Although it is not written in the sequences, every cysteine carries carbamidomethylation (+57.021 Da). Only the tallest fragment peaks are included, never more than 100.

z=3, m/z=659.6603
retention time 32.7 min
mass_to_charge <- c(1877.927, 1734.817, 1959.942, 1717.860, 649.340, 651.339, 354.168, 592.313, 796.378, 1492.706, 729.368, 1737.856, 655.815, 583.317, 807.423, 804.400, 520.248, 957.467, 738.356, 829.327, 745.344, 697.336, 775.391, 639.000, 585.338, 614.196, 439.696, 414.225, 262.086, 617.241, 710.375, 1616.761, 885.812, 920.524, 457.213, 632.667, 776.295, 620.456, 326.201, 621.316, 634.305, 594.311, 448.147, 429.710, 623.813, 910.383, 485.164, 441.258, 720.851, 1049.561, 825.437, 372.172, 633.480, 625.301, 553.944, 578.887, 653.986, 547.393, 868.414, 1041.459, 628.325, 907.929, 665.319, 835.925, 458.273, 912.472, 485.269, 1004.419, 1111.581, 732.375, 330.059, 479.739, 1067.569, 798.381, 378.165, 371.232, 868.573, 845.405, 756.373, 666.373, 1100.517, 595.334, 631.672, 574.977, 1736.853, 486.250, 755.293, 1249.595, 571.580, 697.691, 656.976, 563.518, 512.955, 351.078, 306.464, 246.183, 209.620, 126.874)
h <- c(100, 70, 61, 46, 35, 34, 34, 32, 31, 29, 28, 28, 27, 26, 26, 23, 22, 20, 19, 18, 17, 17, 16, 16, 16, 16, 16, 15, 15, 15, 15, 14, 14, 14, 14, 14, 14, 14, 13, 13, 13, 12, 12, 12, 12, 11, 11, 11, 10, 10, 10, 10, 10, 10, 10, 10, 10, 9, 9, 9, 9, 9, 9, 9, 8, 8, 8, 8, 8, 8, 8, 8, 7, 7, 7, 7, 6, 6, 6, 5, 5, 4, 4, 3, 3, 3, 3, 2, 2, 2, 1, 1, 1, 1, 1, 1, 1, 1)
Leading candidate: EIELKDPLENM[+15.9949]GAQM[+15.9949]VK (prob. 99%)
Mods: oxidation on M11 and oxidation on M15
Formula: C83H141N21O30S2
Monoisotopic mass: 1975.9595 Da
Error: -0.2 ppm
Share of listed intensity explained: 31%
Bonds covered: 10 of 16
Source protein: Chaperonin GroEL (groEL, A5FIV1)
Location: 58-74
Stretches of unproven order: E1-I2, K5-D6, L8-E9, A13-M15, V16-K17
Peak labels: 246.183 [y2] | 354.168 [b3-H2O] | 371.232 [internal-ELK] | 372.172 [b3] | 485.269 [b4] | 585.338 [y6-CH4SO] | 592.313 [y5] | 595.334 [b5-H2O] | 625.301 [y11++] | 649.340 [y6] | 653.986 [parent-NH3+++] | 655.815 [b11-H2O++] | 710.375 [b6-H2O] | 732.375 [y7-CH4SO] | 738.356 [y13-NH3++] | 796.378 [y7] | 807.423 [b7-H2O] | 825.437 [b7] | 920.524 [b8-H2O] | 1049.561 [b9-H2O] | 1067.569 [b9] | 1249.595 [y11] | 1492.706 [y13] | 1734.817 [y15]

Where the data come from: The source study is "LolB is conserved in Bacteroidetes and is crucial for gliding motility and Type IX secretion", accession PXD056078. Species: Flavobacterium johnsoniae. enzyme=trypsin. Mass spectrometer: timsTOF Pro.